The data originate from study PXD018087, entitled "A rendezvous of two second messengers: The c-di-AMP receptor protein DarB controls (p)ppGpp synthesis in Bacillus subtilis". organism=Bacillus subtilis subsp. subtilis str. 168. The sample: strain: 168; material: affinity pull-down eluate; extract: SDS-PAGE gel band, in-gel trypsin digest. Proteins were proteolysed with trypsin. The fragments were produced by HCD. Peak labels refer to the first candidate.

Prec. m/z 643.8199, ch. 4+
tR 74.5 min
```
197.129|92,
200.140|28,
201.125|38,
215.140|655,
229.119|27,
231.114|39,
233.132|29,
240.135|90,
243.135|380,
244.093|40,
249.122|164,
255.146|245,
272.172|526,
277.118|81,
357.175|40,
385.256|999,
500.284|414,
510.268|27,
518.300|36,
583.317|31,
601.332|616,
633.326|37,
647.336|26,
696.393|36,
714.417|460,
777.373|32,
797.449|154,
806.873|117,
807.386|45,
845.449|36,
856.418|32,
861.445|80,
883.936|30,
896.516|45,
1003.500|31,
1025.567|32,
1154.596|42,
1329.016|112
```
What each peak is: 201.125 = int. TV, 215.140 = a2, 229.119 = int. LD, 243.135 = b2, 244.093 = int. DQ, 249.122 = int. EF-CO, 255.146 = y2-NH3, 272.172 = y2, 277.118 = int. EF, 357.175 = int. LDQ, 385.256 = y3, 500.284 = y4, 518.300 = int. FEKL, 583.317 = y5-H2O, 601.332 = y5, 647.336 = b5, 714.417 = y6, 777.373 = y19+++, 797.449 = y7-CH4SO, 806.873 = b13++, 856.418 = b14++, 861.445 = y7, 896.516 = y8-CH4SO, 1003.500 = b8, 1025.567 = y9-CH4SO
Candidate: IEFEKLDQITVEEVM[Oxidation]LTDIPR with a calcium ion in place of two protons (+37.947 Da) (unlocalised)
Reliability: 90%
From protein: Cyclic di-AMP receptor B (darB, O31698)
Residues: 76-96
Taxon: Bacillus subtilis
Precursor neutral mass: 2571.250 Da